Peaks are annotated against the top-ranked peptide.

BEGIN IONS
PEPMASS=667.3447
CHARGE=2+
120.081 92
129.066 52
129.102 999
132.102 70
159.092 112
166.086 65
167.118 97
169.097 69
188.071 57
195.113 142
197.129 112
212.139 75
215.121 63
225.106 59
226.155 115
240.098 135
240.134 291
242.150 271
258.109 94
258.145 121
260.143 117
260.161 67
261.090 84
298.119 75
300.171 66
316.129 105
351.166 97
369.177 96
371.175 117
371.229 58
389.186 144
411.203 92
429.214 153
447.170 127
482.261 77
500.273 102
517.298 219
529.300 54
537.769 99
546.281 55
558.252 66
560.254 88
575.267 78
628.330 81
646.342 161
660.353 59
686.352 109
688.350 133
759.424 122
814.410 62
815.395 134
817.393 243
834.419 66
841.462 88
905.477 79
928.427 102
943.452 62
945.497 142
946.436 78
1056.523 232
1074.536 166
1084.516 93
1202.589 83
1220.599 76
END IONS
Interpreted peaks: 132.102 = y1 +L, 260.161 = y2 +Q, 517.298 = y4 +KE, 646.342 = y5 +E, 759.424 = y6 +L, 260.143 = b2 +KM, 389.186 = b3 +E, 575.267 = b4 +W, 688.350 = b5 +L, 817.393 = b6 +E, 1074.536 = b8 +KE, 537.769 = b8²⁺, 1202.589 = b9 +Q, 242.150 = y2-H2O, 500.273 = y4-NH3, 628.330 = y5-H2O, 371.175 = b3-H2O, 1056.523 = b8-H2O, 660.353 = a5, 371.229 = internal-LEK, 411.203 = internal-EWL-H2O, 429.214 = internal-EWL, 447.170 = internal-MEW, 558.252 = internal-EWLE, 560.254 = internal-MEWL, 159.092 = imm W
Match: KMEWLEKEQL
Probability correct: 0.85
Other candidates: KMEWLEEKQL (0.10)
The peaks leave doubt about the order of one residue pair.
Modified residues: none; Monoisotopic mass: 1332.6748 Da; Mass error: +0.1 ppm; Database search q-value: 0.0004; Protein: ATPase family AAA domain-containing protein 3 (atad-3, Q20748); Residues: 567-576; Organism: Caenorhabditis elegans; Measured neutral mass: 1332.675 Da; Cleavage: one end was not made by the enzyme; Order not fixed by the main ion series: K1-M2, K7-E8

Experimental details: Sampled organism(s): Caenorhabditis elegans. Sample details: strain: syp-4::ha(ie29); gfp::cosa-1(meIs8); genotype: HA-tagged SYP-4, GFP-tagged COSA-1; material: meiotic nuclei from germline; time: young adult (48 hours after L1); medium: peptone-enriched nematode growth medium with E. coli OP50; treatment: bait: anti-HA antibody (SYP-4::HA); extract: anti-HA immunoprecipitation, in-gel digestion. The peptides result from digestion with chymotrypsin.